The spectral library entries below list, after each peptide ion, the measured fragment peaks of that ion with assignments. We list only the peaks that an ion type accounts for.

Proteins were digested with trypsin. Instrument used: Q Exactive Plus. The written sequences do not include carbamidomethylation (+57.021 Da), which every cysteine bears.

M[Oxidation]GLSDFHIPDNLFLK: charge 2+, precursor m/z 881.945
<pre>
129.102: 43 = y1-H2O+
130.086: 25 = y1-NH3+
147.112: 35 = y1+
205.064: 11 = b2+
260.196: 31 = y2+
318.145: 23 = b3+
327.129: 6 = internal PDN
407.264: 22 = y3+
634.395: 18 = y5+
740.332: 28 = b7-CH4SO+
776.341: 11 = a7+
804.330: 35 = b7+
846.470: 100 = y7+
889.423: 19 = a8+
917.416: 31 = b8+
959.555: 29 = y8+
1096.612: 7 = y9+
</pre>
ID confidence: high, 99%